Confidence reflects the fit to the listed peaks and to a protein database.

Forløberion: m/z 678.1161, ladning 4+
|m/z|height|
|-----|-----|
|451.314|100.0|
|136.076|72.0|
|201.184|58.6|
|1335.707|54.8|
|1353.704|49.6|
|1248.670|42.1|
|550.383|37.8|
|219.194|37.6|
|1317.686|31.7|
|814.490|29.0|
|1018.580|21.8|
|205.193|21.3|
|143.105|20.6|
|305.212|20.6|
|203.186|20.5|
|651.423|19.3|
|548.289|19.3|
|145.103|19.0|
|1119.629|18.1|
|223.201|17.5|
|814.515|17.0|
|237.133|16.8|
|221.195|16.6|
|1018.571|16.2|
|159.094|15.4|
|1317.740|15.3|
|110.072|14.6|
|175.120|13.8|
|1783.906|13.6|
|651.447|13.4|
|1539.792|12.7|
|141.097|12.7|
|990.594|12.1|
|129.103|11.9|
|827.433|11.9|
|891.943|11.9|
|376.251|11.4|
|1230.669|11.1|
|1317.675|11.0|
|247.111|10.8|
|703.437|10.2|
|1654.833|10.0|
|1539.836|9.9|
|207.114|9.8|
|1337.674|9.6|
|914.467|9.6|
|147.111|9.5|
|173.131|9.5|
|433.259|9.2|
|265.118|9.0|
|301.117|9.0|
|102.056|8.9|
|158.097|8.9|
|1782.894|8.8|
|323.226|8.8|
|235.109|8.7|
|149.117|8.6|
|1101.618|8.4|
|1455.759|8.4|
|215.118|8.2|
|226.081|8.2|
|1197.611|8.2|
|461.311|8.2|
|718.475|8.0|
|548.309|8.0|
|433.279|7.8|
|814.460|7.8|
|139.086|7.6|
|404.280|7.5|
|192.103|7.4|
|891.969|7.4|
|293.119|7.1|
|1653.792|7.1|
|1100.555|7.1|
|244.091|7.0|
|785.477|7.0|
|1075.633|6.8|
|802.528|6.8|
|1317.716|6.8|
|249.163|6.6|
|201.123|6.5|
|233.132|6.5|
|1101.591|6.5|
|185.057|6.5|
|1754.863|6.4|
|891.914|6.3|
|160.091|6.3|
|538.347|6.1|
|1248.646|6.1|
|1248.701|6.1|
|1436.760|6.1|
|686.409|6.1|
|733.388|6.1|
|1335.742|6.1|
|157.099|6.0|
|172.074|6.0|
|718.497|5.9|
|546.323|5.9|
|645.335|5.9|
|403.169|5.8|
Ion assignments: 451.314 = y1 +K(+304.21); 550.383 = y2 +V; 651.423 = y3 +T; 814.490 = y4 +Y; 461.311 = b1 +(+304.21)-R; 703.437 = b3 +LE; 1018.580 = b6 +VSE; 1119.629 = b7 +T; 1248.670 = b8 +E; 1335.707 = b9 +S; 1539.792 = b11 +FG; 827.433 = b12++ +N; 1782.894 = b13 +E; 891.943 = b13++; 686.409 = b3-NH3; 785.477 = b4-NH3; 1101.618 = b7-H2O; 1230.669 = b8-H2O; 1317.686 = b9-H2O; 733.388 = b10-NH3++; 102.056 = immonium E; 136.076 = immonium Y; 305.212 = tag ion; 1783.906 = b13 iso1
Rank 1: (+304.21)-RLEVSETESFGNEIYTVK(+304.21) [very high]
Modifications: an iTRAQ 8-plex tag on the N-terminus and an iTRAQ 8-plex tag on K18; Intensity explained: 40%; Bond coverage: 13 of 17; From protein: mRNA cap guanine-N(7) methyltransferase (RNMT, A0ABI7WA39); Protein positions: 328-345; Species: Felis catus; Neutral mass: 2708.435 Da; Stretches of unproven order: L2-E3, V4-E6, F10-G11

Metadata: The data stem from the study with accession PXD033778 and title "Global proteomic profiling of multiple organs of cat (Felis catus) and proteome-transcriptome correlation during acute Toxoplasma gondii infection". Material from Felis catus was analysed. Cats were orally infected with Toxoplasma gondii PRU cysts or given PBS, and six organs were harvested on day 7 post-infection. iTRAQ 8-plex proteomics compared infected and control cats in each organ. Sample conditions: time: 7 days post-infection. Proteins were cut into peptides with trypsin. Recorded on TripleTOF 5600.